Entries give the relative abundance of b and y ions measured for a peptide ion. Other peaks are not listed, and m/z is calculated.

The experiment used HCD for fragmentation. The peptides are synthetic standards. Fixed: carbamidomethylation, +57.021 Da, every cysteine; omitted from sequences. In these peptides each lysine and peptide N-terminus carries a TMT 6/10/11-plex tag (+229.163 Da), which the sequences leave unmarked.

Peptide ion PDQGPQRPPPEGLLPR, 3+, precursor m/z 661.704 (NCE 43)
m/z 175.119 intensidad 0.580 y1
m/z 272.172 intensidad 0.450 y2
m/z 385.256 intensidad 0.070 y3
m/z 391.232 intensidad 0.090 y7++
m/z 439.758 intensidad 0.260 y8++
m/z 442.250 intensidad 1.000 b2
m/z 488.285 intensidad 0.050 y9++
m/z 498.340 intensidad 0.030 y4
m/z 504.775 intensidad 0.250 b7++
m/z 553.301 intensidad 0.040 b8++
m/z 555.361 intensidad 0.540 y5
m/z 570.308 intensidad 0.280 b3
m/z 627.330 intensidad 0.620 b4
m/z 630.365 intensidad 0.020 y11++
m/z 650.354 intensidad 0.020 b10++
m/z 678.891 intensidad 0.030 y12++
m/z 684.404 intensidad 0.080 y6
m/z 707.402 intensidad 0.080 y13++
m/z 714.875 intensidad 0.170 b11++
m/z 724.383 intensidad 0.040 b5
m/z 743.386 intensidad 0.370 b12++
m/z 771.431 intensidad 0.400 y14++
m/z 781.457 intensidad 0.270 y7
m/z 799.928 intensidad 0.130 b13++
m/z 828.944 intensidad 0.030 y15++
m/z 852.441 intensidad 0.160 b6
m/z 856.470 intensidad 0.020 b14++
m/z 878.509 intensidad 0.310 y8
m/z 904.996 intensidad 0.050 b15++
m/z 975.562 intensidad 0.710 y9
m/z 1008.542 intensidad 0.040 b7

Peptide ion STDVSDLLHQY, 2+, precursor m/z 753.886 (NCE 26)
m/z 310.140 intensidad 0.080 y2
m/z 447.199 intensidad 0.310 y3
m/z 533.277 intensidad 0.090 b3
m/z 560.283 intensidad 0.040 y4
m/z 599.319 intensidad 0.560 b9++
m/z 632.345 intensidad 0.030 b4
m/z 663.349 intensidad 1.000 b10++
m/z 673.367 intensidad 0.070 y5
m/z 719.377 intensidad 0.030 b5
m/z 834.404 intensidad 0.270 b6
m/z 875.426 intensidad 0.010 y7
m/z 947.488 intensidad 0.250 b7
m/z 974.494 intensidad 0.030 y8
m/z 1060.572 intensidad 0.590 b8
m/z 1197.631 intensidad 0.100 b9

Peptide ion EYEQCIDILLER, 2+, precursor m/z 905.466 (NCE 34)
m/z 175.119 intensidad 0.590 y1
m/z 304.162 intensidad 0.090 y2
m/z 359.213 intensidad 0.570 b1
m/z 417.246 intensidad 0.090 y3
m/z 522.276 intensidad 0.200 b2
m/z 530.330 intensidad 0.120 y4
m/z 643.414 intensidad 1.000 y5
m/z 651.319 intensidad 0.330 b3
m/z 758.441 intensidad 0.090 y6
m/z 779.377 intensidad 0.200 b4
m/z 871.525 intensidad 0.060 y7
m/z 939.408 intensidad 0.160 b5
m/z 1031.555 intensidad 0.090 y8
m/z 1052.492 intensidad 0.060 b6
m/z 1159.614 intensidad 0.110 y9
m/z 1167.519 intensidad 0.540 b7
m/z 1280.603 intensidad 0.120 b8
m/z 1288.657 intensidad 0.070 y10
m/z 1393.687 intensidad 0.060 b9
m/z 1451.720 intensidad 0.120 y11
m/z 1506.771 intensidad 0.020 b10
m/z 1635.814 intensidad 0.030 b11

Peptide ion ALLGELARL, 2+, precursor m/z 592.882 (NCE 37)
m/z 132.102 intensidad 0.040 y1
m/z 288.203 intensidad 0.040 y2
m/z 301.207 intensidad 0.410 b1
m/z 359.240 intensidad 0.120 y3
m/z 414.291 intensidad 0.380 b2
m/z 472.324 intensidad 0.310 y4
m/z 527.335 intensidad 0.390 b8++
m/z 584.397 intensidad 0.240 b4
m/z 601.367 intensidad 0.020 y5
m/z 658.388 intensidad 0.300 y6
m/z 713.440 intensidad 1.000 b5
m/z 771.472 intensidad 0.310 y7
m/z 826.524 intensidad 0.320 b6
m/z 884.556 intensidad 0.300 y8
m/z 897.561 intensidad 0.190 b7

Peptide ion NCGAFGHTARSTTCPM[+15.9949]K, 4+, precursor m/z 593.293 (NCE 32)
m/z 310.686 intensidad 0.940 y3++
m/z 344.213 intensidad 0.020 b1
m/z 376.276 intensidad 0.410 y1
m/z 390.701 intensidad 0.130 y4++
m/z 487.229 intensidad 0.270 b7++
m/z 497.244 intensidad 0.070 b12+++
m/z 512.260 intensidad 0.220 y11+++
m/z 523.311 intensidad 0.250 y2
m/z 530.926 intensidad 0.140 b13+++
m/z 531.268 intensidad 0.180 y12+++
m/z 537.753 intensidad 0.110 b8++
m/z 561.265 intensidad 0.230 b3
m/z 580.290 intensidad 0.130 y13+++
m/z 584.270 intensidad 0.640 b14+++
m/z 613.315 intensidad 0.040 y8++
m/z 620.364 intensidad 0.970 y3
m/z 632.302 intensidad 0.870 b4
m/z 648.834 intensidad 0.350 y9++
m/z 665.633 intensidad 0.040 b16+++
m/z 699.358 intensidad 1.000 y10++
m/z 745.362 intensidad 0.120 b12++
m/z 767.887 intensidad 0.320 y11++
m/z 779.371 intensidad 0.350 b5
m/z 780.395 intensidad 0.150 y4
m/z 795.886 intensidad 0.470 b13++
m/z 796.398 intensidad 0.740 y12++
m/z 836.392 intensidad 0.800 b6
m/z 869.932 intensidad 0.130 y13++
m/z 875.901 intensidad 0.770 b14++

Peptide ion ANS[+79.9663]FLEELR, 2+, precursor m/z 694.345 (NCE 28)
m/z 175.119 intensidad 0.340 y1
m/z 288.203 intensidad 1.000 y2
m/z 301.207 intensidad 0.160 b1
m/z 415.250 intensidad 0.100 b2
m/z 417.246 intensidad 0.300 y3
m/z 546.288 intensidad 0.140 y4
m/z 582.249 intensidad 0.030 b3
m/z 659.372 intensidad 0.120 y5
m/z 806.441 intensidad 0.390 y6
m/z 842.401 intensidad 0.130 b5
m/z 971.444 intensidad 0.130 b6
m/z 973.439 intensidad 0.020 y7
m/z 1087.482 intensidad 0.020 y8
m/z 1100.486 intensidad 0.260 b7
m/z 1213.570 intensidad 0.070 b8

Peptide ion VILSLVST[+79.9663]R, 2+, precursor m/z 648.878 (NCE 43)
m/z 175.119 intensidad 0.460 y1
m/z 328.162 intensidad 0.050 y5++
m/z 329.239 intensidad 1.000 b1
m/z 442.323 intensidad 0.610 b2
m/z 555.407 intensidad 0.460 b3
m/z 642.439 intensidad 0.910 b4
m/z 755.523 intensidad 0.390 b5
m/z 854.591 intensidad 0.130 b6

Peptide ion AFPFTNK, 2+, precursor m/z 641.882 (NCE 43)
m/z 301.207 intensidad 1.000 b1
m/z 376.276 intensidad 0.210 y1
m/z 448.276 intensidad 0.420 b2
m/z 490.319 intensidad 0.170 y2
m/z 545.328 intensidad 0.030 b3
m/z 591.366 intensidad 0.200 y3
m/z 692.397 intensidad 0.050 b4
m/z 738.435 intensidad 0.090 y4
m/z 793.445 intensidad 0.020 b5
m/z 835.488 intensidad 0.300 y5
m/z 907.488 intensidad 0.010 b6
m/z 982.556 intensidad 0.050 y6